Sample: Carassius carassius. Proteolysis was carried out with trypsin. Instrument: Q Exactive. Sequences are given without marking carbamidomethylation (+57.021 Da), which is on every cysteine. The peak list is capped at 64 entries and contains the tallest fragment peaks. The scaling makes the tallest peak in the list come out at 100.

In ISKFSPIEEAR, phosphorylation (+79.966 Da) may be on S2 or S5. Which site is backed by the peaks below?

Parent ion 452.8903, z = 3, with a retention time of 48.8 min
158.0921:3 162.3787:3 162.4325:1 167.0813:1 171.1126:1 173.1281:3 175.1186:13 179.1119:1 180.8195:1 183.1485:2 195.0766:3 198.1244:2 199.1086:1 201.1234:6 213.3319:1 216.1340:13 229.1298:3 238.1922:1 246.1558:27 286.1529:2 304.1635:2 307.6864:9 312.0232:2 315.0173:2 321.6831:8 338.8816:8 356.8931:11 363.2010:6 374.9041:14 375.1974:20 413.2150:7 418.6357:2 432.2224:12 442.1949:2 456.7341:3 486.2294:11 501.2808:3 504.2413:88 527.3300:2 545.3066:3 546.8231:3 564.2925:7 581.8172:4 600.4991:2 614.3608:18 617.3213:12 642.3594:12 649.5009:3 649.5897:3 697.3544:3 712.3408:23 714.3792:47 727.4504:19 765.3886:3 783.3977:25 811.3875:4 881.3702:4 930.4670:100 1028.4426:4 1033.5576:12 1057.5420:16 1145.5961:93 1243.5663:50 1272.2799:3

The modification is placed on S5, which gives ISKFS[Phospho]PIEEAR. The observation of b2 at 201.1234, y7 at 881.3702 and y8 at 1028.4426 is consistent with S5 and inconsistent with S2.

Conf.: near certain
Assigned peaks: 930.47 is y8-H3PO4; 1145.60 is y10-H3PO4; 504.24 is y4; 1243.57 is y10; 714.38 is y6; 246.16 is y2; 783.40 is y7-H3PO4; 375.20 is y3; 175.12 is y1; 216.13 is int. SK; 617.32 is y5; 642.36 is b6-H3PO4; 486.23 is y4-H2O; 321.68 is b6-H3PO4++; 363.20 is int. SKF; 201.12 is b2; 881.37 is y7; 1028.44 is y8; 173.13 is a2; 158.09 is y1-NH3; 545.31 is b5-H3PO4; 697.35 is y6-NH3; 229.13 is y2-NH3; 198.12 is int. SK-H2O